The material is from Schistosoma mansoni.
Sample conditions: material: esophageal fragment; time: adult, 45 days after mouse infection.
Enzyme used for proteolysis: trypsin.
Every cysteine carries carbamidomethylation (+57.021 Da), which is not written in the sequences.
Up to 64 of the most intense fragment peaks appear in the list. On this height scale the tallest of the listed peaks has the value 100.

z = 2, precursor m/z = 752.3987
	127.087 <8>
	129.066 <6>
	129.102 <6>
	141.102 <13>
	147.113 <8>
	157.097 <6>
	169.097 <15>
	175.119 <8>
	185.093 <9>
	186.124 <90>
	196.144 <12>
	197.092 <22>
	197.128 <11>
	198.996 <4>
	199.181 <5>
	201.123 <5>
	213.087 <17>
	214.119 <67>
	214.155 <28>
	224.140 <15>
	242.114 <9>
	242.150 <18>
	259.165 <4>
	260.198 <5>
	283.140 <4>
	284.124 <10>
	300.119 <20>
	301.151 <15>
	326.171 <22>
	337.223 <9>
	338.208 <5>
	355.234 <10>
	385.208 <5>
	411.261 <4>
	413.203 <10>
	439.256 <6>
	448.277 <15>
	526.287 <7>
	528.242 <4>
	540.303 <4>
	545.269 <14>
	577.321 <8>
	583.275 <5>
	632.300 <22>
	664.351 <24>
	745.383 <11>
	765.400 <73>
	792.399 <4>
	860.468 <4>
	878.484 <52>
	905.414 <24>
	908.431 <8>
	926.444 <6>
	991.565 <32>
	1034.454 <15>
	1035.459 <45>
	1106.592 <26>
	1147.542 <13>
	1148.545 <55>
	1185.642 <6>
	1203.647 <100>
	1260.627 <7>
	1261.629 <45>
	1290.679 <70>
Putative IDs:
1) NVSPDLLTSESTIK | 0.99
Chemical formula: C64H110N16O25; Precursor error: +0.0 ppm; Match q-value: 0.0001; Source protein: Dymeclin (A0A3Q0KI24); Protein positions: 282-295; Taxon: Schistosoma mansoni; Precursor neutral mass: 1502.783 Da
Assignments:
	127.087 <8> <?>
	129.066 <6> <?>
	129.102 <6> <y1-H2O>
	141.102 <13> <?>
	147.113 <8> <y1>
	157.097 <6> <int SP-CO>
	169.097 <15> <?>
	175.119 <8> <?>
	185.093 <9> <int SP>
	186.124 <90> <a2>
	196.144 <12> <?>
	197.092 <22> <b2-NH3>
	197.128 <11> <?>
	198.996 <4> <?>
	199.181 <5> <?>
	201.123 <5> <?>
	213.087 <17> <int PD>
	214.119 <67> <b2>
	214.155 <28> <?>
	224.140 <15> <?>
	242.114 <9> <?>
	242.150 <18> <?>
	259.165 <4> <?>
	260.198 <5> <y2>
	283.140 <4> <b3-H2O>
	284.124 <10> <b3-NH3>
	300.119 <20> <int SPD>
	301.151 <15> <b3>
	326.171 <22> <int PDL>
	337.223 <9> <?>
	338.208 <5> <?>
	355.234 <10> <?>
	385.208 <5> <?>
	411.261 <4> <?>
	413.203 <10> <int SPDL>
	439.256 <6> <int PDLL>
	448.277 <15> <y4>
	526.287 <7> <?>
	528.242 <4> <?>
	540.303 <4> <int PDLLT>
	545.269 <14> <?>
	577.321 <8> <y5>
	583.275 <5> <?>
	632.300 <22> <?>
	664.351 <24> <y6>
	745.383 <11> <?>
	765.400 <73> <y7>
	792.399 <4> <?>
	860.468 <4> <y8-H2O>
	878.484 <52> <y8>
	905.414 <24> <?>
	908.431 <8> <?>
	926.444 <6> <?>
	991.565 <32> <y9>
	1034.454 <15> <?>
	1035.459 <45> <?>
	1106.592 <26> <y10>
	1147.542 <13> <?>
	1148.545 <55> <?>
	1185.642 <6> <y11-H2O>
	1203.647 <100> <y11>
	1260.627 <7> <?>
	1261.629 <45> <?>
	1290.679 <70> <y12>